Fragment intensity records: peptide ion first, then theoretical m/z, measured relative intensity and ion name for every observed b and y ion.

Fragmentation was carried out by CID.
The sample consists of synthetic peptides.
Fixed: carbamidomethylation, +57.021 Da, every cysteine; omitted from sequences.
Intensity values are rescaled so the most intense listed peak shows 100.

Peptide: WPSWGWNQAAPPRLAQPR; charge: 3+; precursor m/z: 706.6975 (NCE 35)
236.137; 1 (y4++)
272.172; 2 (y2+)
284.139; 7 (b2+)
371.171; 10 (b3+)
400.230; 2 (y3+)
419.256; 5 (y7++)
467.783; 100 (y8++)
471.267; 6 (y4+)
503.301; 21 (y9++)
557.251; 9 (b4+)
584.352; 8 (y5+)
602.849; 12 (y11++)
614.272; 8 (b5+)
659.871; 37 (y12++)
740.453; 4 (y6+)
752.910; 26 (y13++)
767.871; 3 (b13++)
781.421; 91 (y14++)
800.352; 1 (b6+)
837.505; 1 (y7+)
859.931; 8 (b15++)
874.461; 70 (y15++)
914.394; 10 (b7+)
917.977; 53 (y16++)
934.558; 2 (y8+)
966.503; 40 (y17++)
972.487; 6 (b17++)
1005.595; 1 (y9+)
1042.453; 2 (b8+)
1076.632; 1 (y10+)
1113.490; 1 (b9+)
1184.527; 4 (b10+)
1204.691; 1 (y11+)
1281.580; 1 (b11+)

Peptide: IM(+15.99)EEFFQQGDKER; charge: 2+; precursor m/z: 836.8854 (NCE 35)
261.127; 6 (b2+)
304.162; 9 (y2+)
390.169; 12 (b3+)
430.715; 3 (y7++)
432.257; 100 (y3+)
504.249; 4 (y8++)
519.212; 26 (b4+)
547.283; 12 (y4+)
577.783; 13 (y9++)
604.305; 68 (y5+)
642.304; 20 (y10++)
666.280; 18 (b5+)
685.308; 2 (b11++)
706.826; 58 (y11++)
732.363; 64 (y6+)
780.343; 34 (y12++)
813.349; 21 (b6+)
860.422; 63 (y7+)
941.407; 17 (b7+)
1007.490; 91 (y8+)
1069.466; 12 (b8+)
1126.487; 3 (b9+)
1154.559; 87 (y9+)
1241.514; 35 (b10+)
1283.601; 23 (y10+)
1369.609; 3 (b11+)
1412.644; 35 (y11+)
1498.652; 14 (b12+)
1559.679; 1 (y12+)

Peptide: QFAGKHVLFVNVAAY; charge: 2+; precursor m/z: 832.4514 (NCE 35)
253.118; 1 (y2+)
276.134; 2 (b2+)
324.155; 1 (y3+)
347.171; 2 (b3+)
404.193; 1 (b4+)
423.224; 2 (y4+)
441.253; 1 (b8++)
532.288; 2 (b5+)
537.267; 9 (y5+)
564.322; 1 (b10++)
566.811; 1 (y10++)
621.343; 5 (b11++)
630.859; 1 (y11++)
636.335; 8 (y6+)
659.369; 4 (y12++)
669.347; 2 (b6+)
670.877; 36 (b12++)
694.888; 6 (y13++)
706.396; 57 (b13++)
741.914; 100 (b14++)
768.415; 10 (b7+)
768.422; 10 (y14++)
783.404; 8 (y7+)
881.499; 12 (b8+)
896.488; 6 (y8+)
995.556; 2 (y9+)
1028.568; 9 (b9+)
1127.636; 18 (b10+)
1132.615; 2 (y10+)
1241.679; 2 (b11+)
1260.710; 1 (y11+)
1317.731; 3 (y12+)
1340.747; 2 (b12+)
1388.769; 2 (y13+)
1411.784; 1 (b13+)
1482.822; 1 (b14+)

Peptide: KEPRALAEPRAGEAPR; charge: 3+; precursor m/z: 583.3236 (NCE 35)
172.108; 1 (y3++)
175.119; 2 (y1+)
256.153; 1 (b4++)
258.145; 1 (b2+)
265.140; 1 (y5++)
272.172; 1 (y2+)
291.672; 1 (b5++)
343.209; 10 (y3+)
348.214; 1 (b6++)
355.198; 1 (b3+)
427.236; 100 (y8++)
448.253; 2 (b8++)
472.251; 1 (y4+)
491.757; 5 (y9++)
511.299; 7 (b4+)
527.275; 1 (y10++)
529.273; 6 (y5+)
574.830; 27 (b10++)
583.817; 1 (y11++)
600.310; 7 (y6+)
610.349; 2 (b11++)
619.336; 3 (y12++)
695.420; 1 (b6+)
697.387; 1 (y13++)
703.381; 13 (b13++)
738.900; 4 (b14++)
756.411; 1 (y7+)
766.457; 2 (b7+)
787.426; 4 (b15++)
810.434; 6 (y15++)
853.464; 2 (y8+)
895.500; 42 (b8+)
982.506; 1 (y9+)
992.552; 1 (b9+)
1053.544; 2 (y10+)

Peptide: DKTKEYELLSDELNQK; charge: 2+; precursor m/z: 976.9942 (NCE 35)
275.171; 1 (y2+)
345.177; 4 (b3+)
389.214; 11 (y3+)
473.272; 6 (b4+)
502.298; 13 (y4+)
504.256; 1 (b8++)
530.288; 1 (y9++)
602.314; 7 (b5+)
604.314; 1 (b10++)
631.341; 42 (y5+)
661.827; 1 (b11++)
676.341; 1 (y11++)
726.349; 1 (b12++)
740.862; 1 (y12++)
746.368; 23 (y6+)
765.378; 14 (b6+)
782.891; 4 (b13++)
804.909; 12 (y13++)
833.400; 96 (y7+)
839.912; 5 (b14++)
855.433; 35 (y14++)
894.420; 32 (b7+)
903.941; 28 (b15++)
919.481; 100 (y15++)
946.484; 62 (y8+)
1007.504; 37 (b8+)
1059.568; 54 (y9+)
1120.589; 79 (b9+)
1188.611; 35 (y10+)
1207.620; 23 (b10+)
1322.647; 44 (b11+)
1351.674; 60 (y11+)
1451.690; 15 (b12+)
1480.717; 36 (y12+)
1564.774; 18 (b13+)
1608.812; 10 (y13+)
1678.817; 10 (b14+)
1709.859; 4 (y14+)
1806.876; 1 (b15+)

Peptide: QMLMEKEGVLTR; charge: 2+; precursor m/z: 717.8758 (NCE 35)
260.106; 7 (b2+)
276.167; 11 (y2+)
373.190; 29 (b3+)
381.188; 14 (b6++)
389.251; 38 (y3+)
401.743; 8 (y7++)
466.264; 13 (y8++)
474.220; 8 (b8++)
488.319; 5 (y4+)
504.231; 13 (b4+)
531.784; 7 (y9++)
545.341; 69 (y5+)
580.296; 1 (b10++)
588.326; 58 (y10++)
633.273; 20 (b5+)
653.846; 22 (y11++)
674.383; 100 (y6+)
761.368; 4 (b6+)
802.478; 72 (y7+)
890.411; 10 (b7+)
931.521; 62 (y8+)
947.432; 4 (b8+)
1046.501; 9 (b9+)
1062.561; 51 (y9+)
1159.585; 6 (b10+)
1175.645; 37 (y10+)
1260.633; 9 (b11+)
1306.686; 6 (y11+)

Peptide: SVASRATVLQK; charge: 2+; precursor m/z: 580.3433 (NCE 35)
187.108; 5 (b2+)
251.143; 1 (b5++)
258.145; 26 (b3+)
275.171; 11 (y2+)
330.208; 1 (y6++)
337.185; 1 (b7++)
345.177; 1 (b4+)
386.719; 2 (b8++)
388.255; 23 (y3+)
408.259; 1 (y7++)
443.261; 4 (b9++)
451.775; 4 (y8++)
487.293; 40 (y9++)
487.324; 40 (y4+)
501.278; 9 (b5+)
507.291; 2 (b10++)
536.827; 3 (y10++)
572.315; 29 (b6+)
588.372; 4 (y5+)
659.409; 6 (y6+)
673.363; 16 (b7+)
772.431; 66 (b8+)
815.510; 2 (y7+)
885.515; 100 (b9+)
902.542; 6 (y8+)
973.579; 17 (y9+)
1013.574; 68 (b10+)
1072.647; 1 (y10+)

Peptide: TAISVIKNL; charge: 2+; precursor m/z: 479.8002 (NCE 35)
173.092; 19 (b2+)
244.166; 1 (y4++)
246.145; 17 (y2+)
286.176; 20 (b3+)
337.216; 1 (y6++)
357.231; 4 (b7++)
373.208; 8 (b4+)
374.240; 22 (y3+)
393.758; 33 (y7++)
414.253; 100 (b8++)
429.276; 1 (y8++)
472.277; 10 (b5+)
487.324; 36 (y4+)
585.361; 20 (b6+)
586.392; 23 (y5+)
673.424; 65 (y6+)
713.456; 20 (b7+)
786.508; 35 (y7+)
827.499; 65 (b8+)
857.545; 1 (y8+)

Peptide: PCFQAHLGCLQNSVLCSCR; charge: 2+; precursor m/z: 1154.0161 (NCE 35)
335.150; 1 (y2+)
405.159; 3 (b3+)
422.182; 5 (y3+)
533.218; 5 (b4+)
536.229; 1 (b9++)
562.253; 1 (y9++)
582.212; 11 (y4+)
604.255; 8 (b5+)
656.800; 1 (b11++)
695.296; 19 (y5+)
698.810; 1 (y11++)
727.321; 1 (y12++)
741.314; 25 (b6+)
757.337; 1 (b13++)
783.863; 1 (y13++)
794.365; 6 (y6+)
852.392; 8 (y14++)
854.398; 36 (b7+)
863.414; 2 (b15++)
881.397; 13 (y7+)
887.911; 3 (y15++)
911.419; 9 (b8+)
943.429; 6 (b16++)
986.945; 1 (b17++)
995.440; 20 (y8+)
1066.960; 1 (b18++)
1071.450; 9 (b9+)
1123.498; 21 (y9+)
1184.534; 9 (b10+)
1236.582; 15 (y10+)
1312.593; 12 (b11+)
1396.613; 15 (y11+)
1426.635; 8 (b12+)
1453.635; 100 (y12+)
1513.667; 4 (b13+)
1566.719; 46 (y13+)
1612.736; 10 (b14+)
1703.777; 33 (y14+)
1725.820; 12 (b15+)
1774.815; 13 (y15+)
1885.851; 5 (b16+)
1902.873; 2 (y16+)
1972.883; 1 (b17+)

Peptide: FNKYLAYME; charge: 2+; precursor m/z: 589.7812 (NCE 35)
262.119; 14 (b2+)
277.142; 2 (b4++)
279.101; 67 (y2+)
369.203; 1 (b6++)
390.214; 13 (b3+)
442.164; 52 (y3+)
450.734; 3 (b7++)
459.225; 10 (y7++)
513.201; 46 (y4+)
516.247; 26 (y8++)
516.255; 26 (b8++)
553.277; 11 (b4+)
626.285; 9 (y5+)
666.361; 82 (b5+)
737.398; 78 (b6+)
789.349; 23 (y6+)
900.461; 100 (b7+)
917.444; 33 (y7+)
1031.487; 51 (y8+)
1031.502; 51 (b8+)

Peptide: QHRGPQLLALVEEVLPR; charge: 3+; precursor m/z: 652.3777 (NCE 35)
193.132; 1 (y3++)
211.617; 1 (b3++)
240.127; 1 (b4++)
266.125; 1 (b2+)
272.172; 48 (y2+)
288.654; 1 (b5++)
307.187; 1 (y5++)
385.256; 22 (y3+)
409.225; 3 (b7++)
421.243; 1 (y7++)
422.226; 1 (b3+)
465.767; 10 (b8++)
479.247; 1 (b4+)
484.324; 14 (y4+)
501.286; 11 (b9++)
513.303; 1 (y9++)
557.828; 26 (b10++)
576.300; 5 (b5+)
607.362; 25 (b11++)
613.367; 17 (y5+)
626.387; 14 (y11++)
671.883; 17 (b12++)
690.417; 2 (y12++)
704.359; 2 (b6+)
736.404; 21 (b13++)
738.943; 1 (y13++)
742.409; 30 (y6+)
785.939; 58 (b14++)
817.443; 2 (b7+)
841.478; 16 (y7+)
842.481; 100 (b15++)
845.504; 4 (y15++)
891.007; 6 (b16++)
930.527; 2 (b8+)
954.562; 6 (y8+)
1001.564; 1 (b9+)
1025.599; 6 (y9+)
1114.648; 1 (b10+)
1213.716; 1 (b11+)
1251.767; 1 (y11+)

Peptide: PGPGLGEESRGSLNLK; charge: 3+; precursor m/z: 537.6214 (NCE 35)
155.081; 2 (b2+)
244.166; 1 (y4++)
252.134; 1 (b3+)
260.197; 2 (y2+)
309.156; 2 (b4+)
316.192; 1 (y6++)
374.240; 1 (y3+)
394.243; 5 (y7++)
422.240; 7 (b5+)
437.759; 29 (y8++)
479.261; 1 (b6+)
490.743; 1 (b10++)
502.280; 8 (y9++)
519.254; 7 (b11++)
566.801; 3 (y10++)
574.356; 1 (y5+)
595.312; 19 (y11++)
608.304; 3 (b7+)
619.312; 2 (b13++)
631.377; 2 (y6+)
651.854; 15 (y12++)
676.334; 11 (b14++)
680.365; 21 (y13++)
728.891; 100 (y14++)
732.876; 9 (b15++)
737.346; 7 (b8+)
757.402; 83 (y15++)
787.478; 1 (y7+)
824.378; 1 (b9+)
874.510; 1 (y8+)
980.480; 1 (b10+)
1003.553; 1 (y9+)
1037.501; 1 (b11+)
1132.596; 1 (y10+)
1189.617; 1 (y11+)
1237.617; 1 (b13+)

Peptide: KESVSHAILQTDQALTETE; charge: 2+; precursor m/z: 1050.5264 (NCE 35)
345.177; 1 (b3+)
378.151; 1 (y3+)
444.245; 3 (b4+)
479.198; 3 (y4+)
483.274; 2 (b9++)
531.277; 5 (b5+)
547.304; 2 (b10++)
592.282; 4 (y5+)
655.341; 5 (b12++)
663.320; 2 (y6+)
668.336; 4 (b6+)
719.370; 4 (b13++)
739.373; 11 (b7+)
785.391; 3 (y14++)
791.378; 8 (y7+)
811.431; 15 (b15++)
852.457; 33 (b8+)
861.955; 16 (b16++)
878.442; 5 (y16++)
906.405; 5 (y8+)
926.476; 33 (b17++)
965.541; 29 (b9+)
977.000; 100 (b18++)
986.479; 44 (y18++)
1007.453; 9 (y9+)
1093.600; 16 (b10+)
1135.511; 9 (y10+)
1194.648; 6 (b11+)
1248.595; 11 (y11+)
1309.675; 17 (b12+)
1361.679; 4 (y12+)
1432.717; 4 (y13+)
1437.733; 6 (b13+)
1508.770; 9 (b14+)
1569.776; 2 (y14+)
1621.854; 11 (b15+)
1656.807; 2 (y15+)
1722.902; 1 (b16+)
1755.876; 1 (y16+)
1842.908; 1 (y17+)
1851.945; 1 (b17+)
1971.951; 1 (y18+)

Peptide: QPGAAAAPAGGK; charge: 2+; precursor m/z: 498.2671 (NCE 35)
147.113; 1 (y1+)
204.134; 1 (y2+)
226.119; 2 (b2+)
250.645; 1 (y6++)
261.156; 9 (y3+)
283.140; 1 (b3+)
286.164; 1 (y7++)
321.682; 2 (y8++)
332.193; 4 (y4+)
354.177; 4 (b4+)
357.201; 1 (y9++)
385.711; 10 (y10++)
425.214; 1 (b5+)
429.246; 39 (y5+)
434.238; 2 (y11++)
500.283; 1 (y6+)
567.289; 1 (b7+)
571.320; 100 (y7+)
642.357; 46 (y8+)
664.341; 3 (b8+)
713.394; 1 (y9+)
735.378; 1 (b9+)
770.416; 5 (y10+)
849.421; 1 (b11+)
867.468; 1 (y11+)